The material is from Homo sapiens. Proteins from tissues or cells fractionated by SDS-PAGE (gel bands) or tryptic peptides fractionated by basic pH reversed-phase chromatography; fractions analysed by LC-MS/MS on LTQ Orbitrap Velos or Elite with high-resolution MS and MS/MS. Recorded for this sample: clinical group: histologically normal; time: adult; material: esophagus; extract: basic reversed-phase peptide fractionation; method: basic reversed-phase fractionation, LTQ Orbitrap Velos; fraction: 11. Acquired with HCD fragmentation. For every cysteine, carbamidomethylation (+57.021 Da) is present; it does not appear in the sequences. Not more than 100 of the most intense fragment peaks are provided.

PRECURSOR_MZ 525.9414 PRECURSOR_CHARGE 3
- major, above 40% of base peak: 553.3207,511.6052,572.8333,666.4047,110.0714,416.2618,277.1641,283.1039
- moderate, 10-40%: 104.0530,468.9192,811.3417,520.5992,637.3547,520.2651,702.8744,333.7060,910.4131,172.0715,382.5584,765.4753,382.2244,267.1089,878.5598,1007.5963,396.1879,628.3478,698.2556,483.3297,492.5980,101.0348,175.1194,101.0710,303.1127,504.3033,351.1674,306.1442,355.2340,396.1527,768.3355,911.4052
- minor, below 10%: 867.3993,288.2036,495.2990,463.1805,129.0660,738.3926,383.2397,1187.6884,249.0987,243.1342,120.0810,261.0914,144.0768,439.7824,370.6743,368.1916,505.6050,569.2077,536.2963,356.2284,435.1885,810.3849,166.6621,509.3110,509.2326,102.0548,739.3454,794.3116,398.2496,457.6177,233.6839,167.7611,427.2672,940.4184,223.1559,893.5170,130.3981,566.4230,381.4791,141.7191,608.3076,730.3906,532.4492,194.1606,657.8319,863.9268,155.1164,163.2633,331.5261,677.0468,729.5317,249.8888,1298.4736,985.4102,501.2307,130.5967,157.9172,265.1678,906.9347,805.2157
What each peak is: 101.03 b1 | 101.07 imm. Q | 102.05 imm. E | 104.05 imm. M | 110.07 imm. H | 144.08 a2 | 172.07 b2 | 175.12 y1 | 243.13 int. EL | 249.10 int. EH-H2O | 261.09 int. ME | 267.11 int. EH | 277.16 y4(2+) | 288.20 y2 | 303.11 b3 | 333.71 y5(2+) | 383.24 y6(2+) | 396.15 int. EHE | 398.25 y3-H2O | 416.26 y3 | 439.78 y7(2+) | 468.92 y11(3+) | 492.60 y12(3+) | 495.30 y8-H2O(2+) | 504.30 y8(2+) | 509.23 int. EHEL | 520.27 prec-NH3(3+) | 520.60 prec-NH3(3+) isotope | 536.30 y4-NH3 | 553.32 y4 | 572.83 y9(2+) | 628.35 y10-H2O(2+) | 637.35 y10(2+) | 666.40 y5 | 698.26 b6 | 702.87 y11(2+) | 738.39 y12(2+) | 765.48 y6 | 811.34 b7 | 878.56 y7 | 910.41 b8 | 1007.60 y8
Ranked matches:
- [Carbamyl]-GAMEHELVLHQLR, 0.99
PTMs: carbamylation on the N-terminus; Precursor mass error: +2.3 ppm; Bonds covered: 12 of 12; Residues the ladder does not order: none